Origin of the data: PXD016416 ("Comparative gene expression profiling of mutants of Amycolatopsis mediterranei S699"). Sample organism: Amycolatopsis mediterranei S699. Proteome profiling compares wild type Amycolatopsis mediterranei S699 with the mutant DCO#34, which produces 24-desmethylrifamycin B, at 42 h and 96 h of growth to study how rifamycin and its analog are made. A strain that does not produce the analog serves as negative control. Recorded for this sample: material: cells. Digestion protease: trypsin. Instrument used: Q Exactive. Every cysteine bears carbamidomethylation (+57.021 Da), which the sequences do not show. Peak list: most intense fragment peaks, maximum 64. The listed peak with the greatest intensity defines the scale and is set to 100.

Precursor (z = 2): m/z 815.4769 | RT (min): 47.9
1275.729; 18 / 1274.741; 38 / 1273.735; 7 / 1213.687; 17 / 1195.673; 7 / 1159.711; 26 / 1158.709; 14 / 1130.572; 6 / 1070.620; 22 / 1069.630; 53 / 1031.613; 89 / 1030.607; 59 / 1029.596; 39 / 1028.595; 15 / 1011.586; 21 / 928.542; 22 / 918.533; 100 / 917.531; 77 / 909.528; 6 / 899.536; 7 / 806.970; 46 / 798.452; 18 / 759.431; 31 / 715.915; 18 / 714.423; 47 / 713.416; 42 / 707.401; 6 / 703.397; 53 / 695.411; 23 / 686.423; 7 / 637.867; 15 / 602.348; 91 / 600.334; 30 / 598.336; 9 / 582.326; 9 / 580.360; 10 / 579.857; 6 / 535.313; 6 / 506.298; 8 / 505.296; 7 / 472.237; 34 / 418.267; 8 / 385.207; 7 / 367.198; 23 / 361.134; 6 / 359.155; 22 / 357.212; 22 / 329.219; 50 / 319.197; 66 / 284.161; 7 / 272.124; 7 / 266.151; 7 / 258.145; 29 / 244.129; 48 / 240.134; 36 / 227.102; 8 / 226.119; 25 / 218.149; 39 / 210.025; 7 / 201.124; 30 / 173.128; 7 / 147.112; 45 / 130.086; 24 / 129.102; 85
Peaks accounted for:
| m/z | ion |
|---|---|
| 129.102 | y(1)-H2O |
| 130.086 | y(1)-NH3 |
| 147.112 | y(1) |
| 173.128 | a(2) |
| 201.124 | b(2) |
| 218.149 | y(2) |
| 240.134 | b(3)-H2O |
| 244.129 | internal DK |
| 258.145 | b(3) |
| 266.151 | internal PSV-H2O |
| 272.124 | internal GVD |
| 284.161 | internal PSV |
| 319.197 | y(3) |
| 329.219 | a(4) |
| 357.212 | b(4) |
| 359.155 | internal SGVD |
| 385.207 | internal TPSV |
| 418.267 | y(4) |
| 472.237 | b(5) |
| 505.296 | y(5) |
| 579.857 | y(11)^2+ |
| 582.326 | b(6)-H2O |
| 598.336 | b(12)-NH3^2+ |
| 600.334 | b(6) |
| 602.348 | y(6) |
| 695.411 | b(7)-H2O |
| 703.397 | y(7) |
| 713.416 | b(7) |
| 909.528 | b(9)-H2O |
| 917.531 | y(9) |
| 1028.595 | b(10) |
| 1030.607 | y(10) |
| 1158.709 | y(11) |
| 1273.735 | y(12) |
Top candidate: LSGVDKLTLTPSVTAK
Confidence: confident, 99%
Mods: none
Formula: C72H128N18O24
Matched intensity: 58%
Bond coverage: 13 of 15
Source protein: Phosphate-binding protein (RAM_46195, A0A9R0P7J7)
Position in protein: 145-160
Protein's organism: Amycolatopsis mediterranei
Measured neutral mass: 1628.939 Da
Order not shown by the fragments: L1-S2, T8-L9